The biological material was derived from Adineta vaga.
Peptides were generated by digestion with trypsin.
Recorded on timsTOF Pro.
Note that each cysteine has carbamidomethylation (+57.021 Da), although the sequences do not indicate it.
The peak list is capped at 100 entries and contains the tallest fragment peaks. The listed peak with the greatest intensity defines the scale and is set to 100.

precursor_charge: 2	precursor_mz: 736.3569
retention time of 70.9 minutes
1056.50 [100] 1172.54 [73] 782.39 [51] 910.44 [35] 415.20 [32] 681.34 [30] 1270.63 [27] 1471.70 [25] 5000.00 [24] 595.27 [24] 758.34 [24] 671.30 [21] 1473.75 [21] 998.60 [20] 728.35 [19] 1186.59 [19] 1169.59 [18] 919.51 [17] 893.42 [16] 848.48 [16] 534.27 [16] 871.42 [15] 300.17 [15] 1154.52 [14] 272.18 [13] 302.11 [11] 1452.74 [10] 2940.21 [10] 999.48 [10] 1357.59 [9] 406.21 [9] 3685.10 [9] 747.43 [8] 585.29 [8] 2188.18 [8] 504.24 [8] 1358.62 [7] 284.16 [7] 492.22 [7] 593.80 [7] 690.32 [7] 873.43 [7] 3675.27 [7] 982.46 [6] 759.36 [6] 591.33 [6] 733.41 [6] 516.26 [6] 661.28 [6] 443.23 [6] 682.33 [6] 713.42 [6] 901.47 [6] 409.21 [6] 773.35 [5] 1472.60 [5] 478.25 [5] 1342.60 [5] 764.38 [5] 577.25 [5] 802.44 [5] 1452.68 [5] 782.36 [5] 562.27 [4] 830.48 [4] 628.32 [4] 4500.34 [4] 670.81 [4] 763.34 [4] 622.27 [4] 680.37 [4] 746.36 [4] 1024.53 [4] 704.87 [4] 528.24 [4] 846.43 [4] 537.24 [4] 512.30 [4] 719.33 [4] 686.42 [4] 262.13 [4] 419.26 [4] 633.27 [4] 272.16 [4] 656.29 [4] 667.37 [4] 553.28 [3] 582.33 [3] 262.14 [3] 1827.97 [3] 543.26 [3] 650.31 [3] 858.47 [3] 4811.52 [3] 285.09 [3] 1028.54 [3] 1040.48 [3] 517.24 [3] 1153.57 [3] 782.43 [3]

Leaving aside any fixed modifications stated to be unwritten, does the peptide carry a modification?
Negative.

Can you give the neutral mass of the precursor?
Taking the proton mass 1.00728 off the m/z and then multiplying by 2 gives 1470.699 Da.

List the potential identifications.
LWDFQTFQCVK
Confidence in the match: 99%

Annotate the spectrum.
y3 = 406.21, y4 = 534.27, y5 = 681.34, y6 = 782.39, y7 = 910.44, y9 = 1172.54, y10 = 1358.62, b2 = 300.17, b3 = 415.20, b4 = 562.27, y4-H2O = 516.26, y4-NH3 = 517.24, y6-H2O = 764.38, y7-NH3 = 893.42, y8-NH3 = 1040.48, y9-H2O = 1154.52, y10-H2O++ = 670.81, y10-NH3++ = 671.30, a2 = 272.18

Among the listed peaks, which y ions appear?
y3, y4, y5, y6, y7, y9 and y10.

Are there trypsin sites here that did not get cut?
It has none.

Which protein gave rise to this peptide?
Lissencephaly-1 homolog (EDS130_LOCUS5900, A0A813S8A2, Adineta ricciae), residues 174 to 184; it is shared, with other genes numbering 1.